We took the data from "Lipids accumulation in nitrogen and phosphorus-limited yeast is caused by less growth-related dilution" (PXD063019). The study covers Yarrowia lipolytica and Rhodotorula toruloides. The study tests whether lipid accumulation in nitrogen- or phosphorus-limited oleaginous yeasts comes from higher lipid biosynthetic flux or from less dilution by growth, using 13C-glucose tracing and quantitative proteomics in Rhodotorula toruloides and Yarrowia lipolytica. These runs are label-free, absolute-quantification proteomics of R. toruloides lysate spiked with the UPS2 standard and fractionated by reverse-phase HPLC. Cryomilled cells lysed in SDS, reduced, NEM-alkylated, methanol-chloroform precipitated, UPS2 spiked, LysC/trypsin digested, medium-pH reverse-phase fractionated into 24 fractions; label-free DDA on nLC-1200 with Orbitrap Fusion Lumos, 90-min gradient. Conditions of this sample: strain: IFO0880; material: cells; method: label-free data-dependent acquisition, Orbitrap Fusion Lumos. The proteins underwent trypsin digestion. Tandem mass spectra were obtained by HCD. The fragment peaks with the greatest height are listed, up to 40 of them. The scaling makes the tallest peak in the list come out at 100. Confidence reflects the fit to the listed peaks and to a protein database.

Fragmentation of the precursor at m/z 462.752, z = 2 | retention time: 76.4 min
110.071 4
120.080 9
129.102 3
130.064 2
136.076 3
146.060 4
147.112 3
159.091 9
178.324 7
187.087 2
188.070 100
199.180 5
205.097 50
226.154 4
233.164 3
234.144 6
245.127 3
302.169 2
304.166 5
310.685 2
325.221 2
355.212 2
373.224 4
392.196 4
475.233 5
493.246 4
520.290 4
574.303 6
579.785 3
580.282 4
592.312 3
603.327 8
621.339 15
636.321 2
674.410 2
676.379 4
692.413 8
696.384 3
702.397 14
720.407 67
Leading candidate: KPFFTVW (prob. 0.98)
Mods: none | Elemental formula: C49H65N9O9 | Share of listed intensity explained: 56% | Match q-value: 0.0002 | Specificity: one end was not made by the enzyme
Annotation: y1 205.097, y2 304.166, b2 226.154, b3 373.224, b4 520.290, b5 621.339, b6 720.407, y1-H2O 187.087, b3-H2O 355.212, b5-H2O 603.327, b5-H2O++ 302.169, b6-H2O 702.397, a6 692.413, internal-PF 245.127, internal-PFF 392.196, internal-PFFT 493.246, internal-PFFTV 592.312, imm. F 120.080, imm. W 159.091